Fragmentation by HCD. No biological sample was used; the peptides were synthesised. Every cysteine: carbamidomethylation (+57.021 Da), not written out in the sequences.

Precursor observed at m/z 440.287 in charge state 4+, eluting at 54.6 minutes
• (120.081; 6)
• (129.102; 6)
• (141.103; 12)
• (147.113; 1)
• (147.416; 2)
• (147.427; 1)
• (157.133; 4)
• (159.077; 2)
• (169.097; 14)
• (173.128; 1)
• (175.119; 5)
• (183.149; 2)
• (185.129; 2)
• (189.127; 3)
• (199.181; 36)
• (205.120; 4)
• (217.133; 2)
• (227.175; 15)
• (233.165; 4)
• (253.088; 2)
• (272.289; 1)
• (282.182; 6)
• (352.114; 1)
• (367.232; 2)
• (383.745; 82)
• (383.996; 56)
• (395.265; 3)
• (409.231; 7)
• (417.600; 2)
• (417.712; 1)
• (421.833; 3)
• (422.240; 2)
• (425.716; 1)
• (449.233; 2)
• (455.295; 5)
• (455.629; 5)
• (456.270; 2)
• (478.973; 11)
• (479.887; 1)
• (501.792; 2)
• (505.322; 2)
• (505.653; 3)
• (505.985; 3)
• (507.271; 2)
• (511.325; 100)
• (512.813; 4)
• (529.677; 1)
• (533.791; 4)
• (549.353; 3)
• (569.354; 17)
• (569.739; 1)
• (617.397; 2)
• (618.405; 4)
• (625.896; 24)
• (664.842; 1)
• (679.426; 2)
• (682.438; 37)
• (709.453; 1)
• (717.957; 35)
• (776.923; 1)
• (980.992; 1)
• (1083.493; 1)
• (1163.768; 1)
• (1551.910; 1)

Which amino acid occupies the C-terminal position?
Arginine, symbol R.

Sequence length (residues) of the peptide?
Number of residues: 15.

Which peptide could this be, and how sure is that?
{"LLPALLILRAFKPHR": "99%"}

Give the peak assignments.
y1 = 175.119; y3 = 409.231; y3(2+) = 205.120; y7(2+) = 456.270; y8(2+) = 512.813; y9(2+) = 569.354; y10(2+) = 625.896; y10(3+) = 417.600; y11(2+) = 682.438; y11(3+) = 455.295; y12(2+) = 717.957; y12(3+) = 478.973; y13(3+) = 511.325; y13(4+) = 383.745; b2 = 227.175; b4 = 395.265; a2 = 199.181; PA-CO internal = 141.103; AL-CO internal = 157.133; PA internal = 169.097; AL internal = 185.129; LPA internal = 282.182; immonium F = 120.081; y13(4+) isotope = 383.996; y11(3+) isotope = 455.629